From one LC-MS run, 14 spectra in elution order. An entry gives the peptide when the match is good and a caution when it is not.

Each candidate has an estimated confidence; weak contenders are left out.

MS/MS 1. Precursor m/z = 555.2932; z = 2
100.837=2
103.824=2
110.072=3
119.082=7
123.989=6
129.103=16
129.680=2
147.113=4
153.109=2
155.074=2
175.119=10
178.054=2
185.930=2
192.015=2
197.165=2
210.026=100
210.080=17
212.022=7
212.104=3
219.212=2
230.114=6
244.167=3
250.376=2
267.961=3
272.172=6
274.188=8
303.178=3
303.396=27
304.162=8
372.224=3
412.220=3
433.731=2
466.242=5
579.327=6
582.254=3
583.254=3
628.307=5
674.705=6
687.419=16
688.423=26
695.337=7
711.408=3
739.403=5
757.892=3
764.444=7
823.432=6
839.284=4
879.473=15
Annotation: 175.12 [y1], 212.10 [b2-H2O], 230.11 [b2], 303.18 [y2], 466.24 [y3], 579.33 [y4], 764.44 [y6], 879.47 [y7]
Putative peptide: TQDGKIYQR with an M+1 precursor (fairly high, 90%)

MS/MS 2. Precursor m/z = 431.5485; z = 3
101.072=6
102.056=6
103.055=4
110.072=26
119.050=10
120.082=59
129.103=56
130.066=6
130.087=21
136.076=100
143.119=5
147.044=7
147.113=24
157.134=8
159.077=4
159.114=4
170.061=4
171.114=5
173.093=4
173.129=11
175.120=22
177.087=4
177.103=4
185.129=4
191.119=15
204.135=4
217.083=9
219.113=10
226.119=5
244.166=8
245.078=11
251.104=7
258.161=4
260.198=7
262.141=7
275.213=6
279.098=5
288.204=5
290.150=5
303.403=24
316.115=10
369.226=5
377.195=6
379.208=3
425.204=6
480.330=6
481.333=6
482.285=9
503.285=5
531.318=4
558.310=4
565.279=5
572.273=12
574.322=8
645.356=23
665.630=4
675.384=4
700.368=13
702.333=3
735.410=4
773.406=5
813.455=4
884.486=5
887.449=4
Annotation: 102.06 [imm E], 120.08 [imm F], 129.10 [y1-H2O], 130.09 [y1-NH3], 136.08 [imm Y], 147.11 [y1], 251.10 [a2], 262.14 [y2], 279.10 [b2], 316.12 [internal DEA], 425.20 [y3], 572.27 [y4], 700.37 [y5], 813.46 [y6], 884.49 [y7]
Putative peptide: YDEAIKFYDK with an M+1 precursor (high, 99%)

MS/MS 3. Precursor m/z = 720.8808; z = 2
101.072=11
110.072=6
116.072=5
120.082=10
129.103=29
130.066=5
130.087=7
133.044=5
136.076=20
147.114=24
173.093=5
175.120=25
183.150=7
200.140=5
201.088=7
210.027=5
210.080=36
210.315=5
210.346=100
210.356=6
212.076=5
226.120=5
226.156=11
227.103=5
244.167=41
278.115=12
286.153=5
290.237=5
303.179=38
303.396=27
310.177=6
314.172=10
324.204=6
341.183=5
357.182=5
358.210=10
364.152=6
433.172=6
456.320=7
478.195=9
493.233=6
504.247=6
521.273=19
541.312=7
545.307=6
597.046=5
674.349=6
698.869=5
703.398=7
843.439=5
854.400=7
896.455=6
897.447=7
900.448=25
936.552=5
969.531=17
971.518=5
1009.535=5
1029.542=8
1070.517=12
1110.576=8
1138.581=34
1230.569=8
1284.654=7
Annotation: 101.07 [imm Q], 173.09 [a2], 175.12 [y1], 201.09 [b2], 286.15 [y2-NH3], 303.18 [y2], 314.17 [b3], 541.31 [b5], 545.31 [y4], 674.35 [y5], 896.46 [b8], 900.45 [y7], 1009.54 [b9], 1138.58 [b10]
Putative peptide: [Formyl]-TALARPEELEQR (medium, 80%)

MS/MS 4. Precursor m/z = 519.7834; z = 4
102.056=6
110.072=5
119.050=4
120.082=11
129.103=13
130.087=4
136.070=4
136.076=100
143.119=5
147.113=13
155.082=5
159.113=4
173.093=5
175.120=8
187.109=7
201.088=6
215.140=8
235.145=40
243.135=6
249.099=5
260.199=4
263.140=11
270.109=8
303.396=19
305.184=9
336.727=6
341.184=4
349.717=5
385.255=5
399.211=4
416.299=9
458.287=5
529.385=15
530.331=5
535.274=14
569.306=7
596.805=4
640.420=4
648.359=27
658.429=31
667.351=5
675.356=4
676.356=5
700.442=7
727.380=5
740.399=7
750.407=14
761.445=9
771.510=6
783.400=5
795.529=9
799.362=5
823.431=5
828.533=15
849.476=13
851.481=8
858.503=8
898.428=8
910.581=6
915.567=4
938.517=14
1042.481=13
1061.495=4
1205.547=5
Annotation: 102.06 [imm E], 129.10 [y1-H2O], 130.09 [y1-NH3], 136.08 [imm Y], 147.11 [y1], 215.14 [internal LE-CO], 235.15 [a2], 243.14 [internal LE], 263.14 [b2], 416.30 [y3], 458.29 [y8++], 529.39 [y4], 640.42 [y5-H2O], 658.43 [y5], 771.51 [y6], 828.53 [y7], 915.57 [y8]
Putative peptide: VYVTRPDVDDSGLELLRK with an M+1 precursor (fairly high, 90%)

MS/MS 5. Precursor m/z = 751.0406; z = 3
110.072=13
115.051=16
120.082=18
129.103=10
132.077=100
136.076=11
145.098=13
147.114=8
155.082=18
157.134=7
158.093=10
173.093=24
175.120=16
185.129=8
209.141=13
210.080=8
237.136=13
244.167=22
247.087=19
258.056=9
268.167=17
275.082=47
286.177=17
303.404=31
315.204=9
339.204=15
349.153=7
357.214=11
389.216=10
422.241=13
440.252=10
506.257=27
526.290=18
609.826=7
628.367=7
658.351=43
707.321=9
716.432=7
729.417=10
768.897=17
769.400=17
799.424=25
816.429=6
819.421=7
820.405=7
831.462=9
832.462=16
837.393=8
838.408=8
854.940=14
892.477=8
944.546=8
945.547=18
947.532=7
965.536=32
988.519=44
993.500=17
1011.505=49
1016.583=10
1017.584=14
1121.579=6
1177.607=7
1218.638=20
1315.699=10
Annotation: 120.08 [imm F], 136.08 [imm Y], 158.09 [y1-NH3], 175.12 [y1], 247.09 [a2], 258.06 [b2-NH3], 268.17 [internal PGL], 275.08 [b2], 286.18 [internal LAT], 339.20 [internal PGLA], 440.25 [internal PGLAT], 506.26 [y8++], 526.29 [internal PLTVD], 768.90 [y13++], 769.40 [y13++ isotope], 799.42 [y6], 819.42 [y14++], 854.94 [y15++], 988.52 [y18++], 993.50 [y8-H2O], 1011.51 [y8]
Putative peptide: NC[Carbamidomethyl]PGLATPLTVDPDGTYFRR with an M+1 precursor (fairly high, 90%)

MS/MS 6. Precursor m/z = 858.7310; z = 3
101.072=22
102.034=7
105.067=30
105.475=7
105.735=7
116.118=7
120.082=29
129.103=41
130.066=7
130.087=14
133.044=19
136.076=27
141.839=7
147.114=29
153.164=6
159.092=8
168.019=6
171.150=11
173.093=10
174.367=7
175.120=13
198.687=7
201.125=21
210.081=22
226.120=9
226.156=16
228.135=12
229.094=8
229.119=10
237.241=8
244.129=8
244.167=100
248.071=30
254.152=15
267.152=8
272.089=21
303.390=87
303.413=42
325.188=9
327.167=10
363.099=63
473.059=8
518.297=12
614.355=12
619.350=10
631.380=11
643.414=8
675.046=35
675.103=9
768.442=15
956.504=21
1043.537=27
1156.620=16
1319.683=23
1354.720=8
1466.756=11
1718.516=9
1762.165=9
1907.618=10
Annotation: 101.07 [imm Q], 120.08 [imm F], 129.10 [y1-H2O], 130.09 [y1-NH3], 133.04 [imm C(cam)], 136.08 [imm Y], 147.11 [y1], 226.12 [internal ATA-H2O], 244.13 [internal ATA], 248.07 [b2], 363.10 [b3], 518.30 [y5], 614.36 [y6-NH3], 631.38 [y6], 768.44 [y7], 956.50 [y9], 1043.54 [y10], 1156.62 [y11], 1319.68 [y12], 1466.76 [y13]
Putative peptide: SC[Carbamidomethyl]DLNNATAC[Carbamidomethyl]FYLSGMHISGVQK with an M+1 precursor (fairly high, 95%)

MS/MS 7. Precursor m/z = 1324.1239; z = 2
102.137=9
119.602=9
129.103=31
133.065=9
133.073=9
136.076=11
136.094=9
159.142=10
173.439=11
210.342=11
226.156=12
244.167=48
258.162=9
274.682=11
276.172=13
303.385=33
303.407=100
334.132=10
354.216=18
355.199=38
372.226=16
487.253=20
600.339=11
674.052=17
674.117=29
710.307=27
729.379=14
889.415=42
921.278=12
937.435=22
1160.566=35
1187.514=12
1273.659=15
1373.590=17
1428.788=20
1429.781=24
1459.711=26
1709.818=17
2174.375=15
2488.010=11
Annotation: 129.10 [y1-H2O], 136.08 [imm Y], 226.16 [y2-H2O], 244.17 [y2], 258.16 [b2-H2O], 276.17 [b2], 354.22 [y3-H2O], 355.20 [y3-NH3], 372.23 [y3], 487.25 [y4], 600.34 [y5], 710.31 [b6], 729.38 [y6], 889.42 [y7], 937.44 [b8], 1160.57 [y10], 1187.51 [b10], 1273.66 [y11], 1373.59 [b12], 1459.71 [y13], 1709.82 [y15]
Putative peptide: KFMMGDNISYADLSAIC[Carbamidomethyl]EIDQPK with an M+1 precursor (high, 99%)

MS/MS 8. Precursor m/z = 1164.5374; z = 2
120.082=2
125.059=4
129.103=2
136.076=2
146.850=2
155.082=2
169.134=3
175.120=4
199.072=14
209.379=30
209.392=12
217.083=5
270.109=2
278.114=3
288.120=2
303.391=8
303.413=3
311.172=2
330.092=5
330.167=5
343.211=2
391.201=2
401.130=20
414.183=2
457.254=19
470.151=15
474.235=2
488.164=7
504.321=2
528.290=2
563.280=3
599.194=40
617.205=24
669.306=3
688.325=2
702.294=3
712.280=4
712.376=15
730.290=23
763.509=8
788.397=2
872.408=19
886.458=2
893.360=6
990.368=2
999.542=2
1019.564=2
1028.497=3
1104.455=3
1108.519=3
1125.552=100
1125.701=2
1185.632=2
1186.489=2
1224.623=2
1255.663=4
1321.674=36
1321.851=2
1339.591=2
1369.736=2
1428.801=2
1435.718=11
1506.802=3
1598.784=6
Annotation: 136.08 [imm Y], 155.08 [internal PG], 175.12 [y1], 199.07 [internal SE-H2O], 217.08 [internal SE], 270.11 [internal ASE-H2O], 278.11 [internal YN], 288.12 [internal ASE], 311.17 [internal NPV], 330.09 [b2], 330.17 [internal SEI], 391.20 [internal IYN], 401.13 [b3], 414.18 [internal PGVC[Carbamidomethyl]], 457.25 [y4], 470.15 [b4-H2O], 474.24 [internal YNPV], 488.16 [b4], 528.29 [y5], 563.28 [y11++], 599.19 [b5-H2O], 617.21 [b5], 702.29 [a6], 712.28 [b6-H2O], 712.38 [y7], 730.29 [b6], 872.41 [y8], 893.36 [b7], 990.37 [b8-NH3], 1028.50 [y10], 1104.46 [b9], 1108.52 [y11-NH3], 1125.55 [y11], 1186.49 [b10-NH3], 1224.62 [y12], 1321.67 [y13], 1339.59 [b12-H2O], 1435.72 [y14], 1598.78 [y15]
Putative peptide: C[Pyro-carbamidomethyl]WASEIYNPVPGVC[Carbamidomethyl]PSAPANR (medium, 75%)

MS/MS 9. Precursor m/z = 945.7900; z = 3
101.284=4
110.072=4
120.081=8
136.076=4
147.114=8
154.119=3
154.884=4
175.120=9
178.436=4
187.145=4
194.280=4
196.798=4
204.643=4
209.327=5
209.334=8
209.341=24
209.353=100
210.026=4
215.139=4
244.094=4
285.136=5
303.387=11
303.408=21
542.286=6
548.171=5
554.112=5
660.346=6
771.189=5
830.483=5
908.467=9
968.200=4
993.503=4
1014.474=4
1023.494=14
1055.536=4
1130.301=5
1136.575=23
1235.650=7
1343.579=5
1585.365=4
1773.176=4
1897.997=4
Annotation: 110.07 [imm H], 120.08 [imm F], 175.12 [y1], 285.14 [b2], 542.29 [b4], 660.35 [y5], 908.47 [y7], 1014.47 [b17++], 1023.49 [y8], 1136.58 [y9], 1235.65 [y10], 1343.58 [b11]
Putative peptide: FHTRPC[Carbamidomethyl]DVSNEQQVIDTFAWIDR with an M+1 precursor (fairly high, 90%)

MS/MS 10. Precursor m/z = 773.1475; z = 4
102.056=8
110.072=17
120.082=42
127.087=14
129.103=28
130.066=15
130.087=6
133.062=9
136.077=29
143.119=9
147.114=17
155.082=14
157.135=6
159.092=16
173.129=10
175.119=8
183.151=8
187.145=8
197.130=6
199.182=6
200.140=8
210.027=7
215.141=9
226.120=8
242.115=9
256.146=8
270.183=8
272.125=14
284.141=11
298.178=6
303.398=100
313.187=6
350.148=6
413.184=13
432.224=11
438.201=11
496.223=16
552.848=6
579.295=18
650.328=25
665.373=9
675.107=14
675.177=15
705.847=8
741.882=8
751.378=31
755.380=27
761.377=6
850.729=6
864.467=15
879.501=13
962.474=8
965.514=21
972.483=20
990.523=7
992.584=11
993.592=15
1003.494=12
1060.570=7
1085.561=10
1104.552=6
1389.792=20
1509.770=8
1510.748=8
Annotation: 102.06 [imm E], 110.07 [imm H], 120.08 [imm F], 129.10 [y1-H2O], 130.09 [y1-NH3], 147.11 [y1], 159.09 [imm W], 413.18 [internal PWE], 432.22 [y4], 579.30 [y5], 650.33 [y6], 705.85 [b12++], 751.38 [y7], 755.38 [b13++], 864.47 [y8], 965.51 [y9], 972.48 [b8], 1003.49 [b17-NH3++], 1085.56 [b9], 1509.77 [b13]
Putative peptide: TREQQTLDLHMGVPWETVTLTAFGNNK with an M+3 precursor (fairly high, 90%)

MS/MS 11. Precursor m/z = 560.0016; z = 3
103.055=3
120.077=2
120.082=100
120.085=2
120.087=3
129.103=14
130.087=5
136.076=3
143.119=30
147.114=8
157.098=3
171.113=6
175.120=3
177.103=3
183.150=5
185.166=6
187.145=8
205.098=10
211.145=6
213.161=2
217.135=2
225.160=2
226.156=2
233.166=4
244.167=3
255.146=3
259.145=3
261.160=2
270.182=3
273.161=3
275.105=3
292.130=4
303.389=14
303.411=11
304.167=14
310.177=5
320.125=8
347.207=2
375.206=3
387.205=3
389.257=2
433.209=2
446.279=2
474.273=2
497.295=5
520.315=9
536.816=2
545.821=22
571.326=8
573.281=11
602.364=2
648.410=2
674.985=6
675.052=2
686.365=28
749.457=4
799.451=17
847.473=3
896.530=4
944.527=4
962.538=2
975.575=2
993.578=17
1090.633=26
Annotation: 120.08 [imm F], 129.10 [y1-H2O], 130.09 [y1-NH3], 136.08 [imm Y], 143.12 [a2], 147.11 [y1], 157.10 [internal GV], 171.11 [b2], 177.10 [internal FG-CO], 183.15 [internal LP-CO], 185.17 [internal VL-CO], 205.10 [internal FG], 211.15 [internal LP], 213.16 [internal VL], 226.16 [internal KP], 233.17 [internal LF-CO], 261.16 [internal LF], 270.18 [internal GVL], 304.17 [internal FGV], 310.18 [y2], 347.21 [a4], 375.21 [b4], 446.28 [a5], 474.27 [b5], 497.30 [y8++], 520.32 [y4], 536.82 [y9-H2O++], 545.82 [y9++], 571.33 [internal PPFTK], 602.36 [y10++], 648.41 [y5], 749.46 [y6], 896.53 [y7], 975.58 [y8-H2O], 993.58 [y8], 1090.63 [y9]
Putative peptide: GLFGVLPPFTKPLYK with an M+1 precursor (high, 99%)

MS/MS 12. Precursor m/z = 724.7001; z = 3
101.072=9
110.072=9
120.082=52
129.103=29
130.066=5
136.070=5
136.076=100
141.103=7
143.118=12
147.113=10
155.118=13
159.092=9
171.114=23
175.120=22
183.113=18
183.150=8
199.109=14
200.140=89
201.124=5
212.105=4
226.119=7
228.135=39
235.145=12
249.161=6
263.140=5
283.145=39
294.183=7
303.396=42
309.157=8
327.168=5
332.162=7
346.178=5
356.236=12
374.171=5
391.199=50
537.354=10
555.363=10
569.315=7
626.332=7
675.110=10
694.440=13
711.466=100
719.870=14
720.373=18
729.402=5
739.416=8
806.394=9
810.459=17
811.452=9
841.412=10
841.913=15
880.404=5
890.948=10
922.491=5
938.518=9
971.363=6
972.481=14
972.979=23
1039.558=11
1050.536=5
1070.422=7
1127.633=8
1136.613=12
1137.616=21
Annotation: 120.08 [imm F], 136.08 [imm Y], 143.12 [internal VA-CO], 171.11 [internal VA], 175.12 [y1], 200.14 [a2], 228.14 [b2], 235.15 [internal YV-CO], 263.14 [internal YV], 356.24 [y6++], 374.17 [b3-NH3], 391.20 [b3], 537.35 [internal PLLGR], 694.44 [y6-NH3], 711.47 [y6], 719.87 [y12++], 720.37 [y12++ isotope], 841.41 [y15++], 841.91 [y15++ isotope], 890.95 [y16++], 972.48 [y17++], 972.98 [y17++ isotope]
Putative peptide: NLYVAGDASC[Carbamidomethyl]FFDPLLGRR with an M+1 precursor (fairly high, 90%)

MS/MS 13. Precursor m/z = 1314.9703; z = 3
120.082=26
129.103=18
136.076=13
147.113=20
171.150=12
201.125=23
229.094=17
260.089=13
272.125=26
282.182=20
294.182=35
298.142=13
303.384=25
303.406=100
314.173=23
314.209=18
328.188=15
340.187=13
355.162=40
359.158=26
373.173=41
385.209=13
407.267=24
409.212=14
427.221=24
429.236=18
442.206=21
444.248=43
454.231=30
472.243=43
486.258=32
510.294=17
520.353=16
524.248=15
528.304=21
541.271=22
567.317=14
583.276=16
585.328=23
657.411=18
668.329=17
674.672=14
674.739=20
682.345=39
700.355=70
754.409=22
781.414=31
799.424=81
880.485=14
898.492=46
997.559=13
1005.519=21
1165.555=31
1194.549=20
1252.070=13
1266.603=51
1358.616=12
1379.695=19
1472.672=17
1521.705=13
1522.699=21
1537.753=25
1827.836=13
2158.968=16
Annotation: 120.08 [imm F], 129.10 [a2], 147.11 [y1], 201.13 [internal SL], 229.09 [internal NN], 260.09 [internal GDS], 272.13 [b3], 294.18 [y2], 314.17 [internal DVV], 314.21 [internal SLL], 328.19 [internal LDV], 359.16 [b4], 373.17 [internal GDSL], 407.27 [y3], 429.24 [internal DSLL], 442.21 [internal VNNN], 444.25 [a5], 454.23 [b5-H2O], 472.24 [b5], 520.35 [y4], 567.32 [b6-H2O], 583.28 [y9++], 585.33 [b6], 657.41 [y5], 682.35 [b7-H2O], 700.36 [b7], 781.41 [b8-H2O], 799.42 [b8], 880.49 [b9-H2O], 898.49 [b9], 997.56 [b10], 1005.52 [y8], 1165.56 [y9], 1266.60 [y10], 1379.70 [y11], 1521.71 [y27++], 1537.75 [y13], 2158.97 [y19]
Putative peptide: VGDSLLDVVVNNNVDLDGFGAC[Carbamidomethyl]EGTLTC[Carbamidomethyl]STC[Carbamidomethyl]HLIFK with an M+3 precursor (fairly high, 85%); or VGDSLLDVVVNNN[Deamidated]VDLDGFGAC[Carbamidomethyl]EGTLTC[Carbamidomethyl]STC[Carbamidomethyl]HLIFK with an M+2 precursor (very low, 10%)
Either deamidation, or the instrument picked a heavier isotope.

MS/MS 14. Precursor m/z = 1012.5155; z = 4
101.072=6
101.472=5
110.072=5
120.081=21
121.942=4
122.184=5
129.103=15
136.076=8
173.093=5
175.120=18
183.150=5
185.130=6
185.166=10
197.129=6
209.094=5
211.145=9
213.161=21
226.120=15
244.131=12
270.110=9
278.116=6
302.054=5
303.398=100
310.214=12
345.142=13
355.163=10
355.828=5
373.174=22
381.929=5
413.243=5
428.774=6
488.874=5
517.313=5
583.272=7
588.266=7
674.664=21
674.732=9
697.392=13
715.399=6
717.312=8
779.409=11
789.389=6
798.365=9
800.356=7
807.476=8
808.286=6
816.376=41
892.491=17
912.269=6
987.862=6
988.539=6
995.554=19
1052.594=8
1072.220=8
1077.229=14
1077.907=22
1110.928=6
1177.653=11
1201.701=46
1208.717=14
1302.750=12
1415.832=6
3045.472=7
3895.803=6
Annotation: 101.07 [imm Q], 110.07 [imm H], 120.08 [imm F], 175.12 [y1], 226.12 [b2-H2O], 244.13 [b2], 270.11 [internal PGD], 345.14 [internal ESQ], 355.16 [b3-H2O], 373.17 [b3], 413.24 [internal ELGL], 428.77 [y7++], 588.27 [b5], 717.31 [b6], 798.37 [b7-H2O], 816.38 [b7], 987.86 [y26+++], 995.55 [y18++], 1177.65 [y21++]
Putative peptide: DKESQEVPGDFMN[Deamidated]TINHLTFESVATVALDRELGLLR with an M+1 precursor (medium, 65%); or DKESQEVPGDFMNTINHLTFESVATVALDRELGLLR with an M+2 precursor (very low, 20%); or DKESQEVPGDFMNTIN[Deamidated]HLTFESVATVALDRELGLLR with an M+1 precursor (very low, 5%)
Either deamidation, or the instrument picked a heavier isotope.

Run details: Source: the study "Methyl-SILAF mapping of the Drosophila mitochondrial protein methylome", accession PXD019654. Species sampled: Drosophila melanogaster. Peptides were produced with trypsin as the protease. Peptides were fragmented with HCD.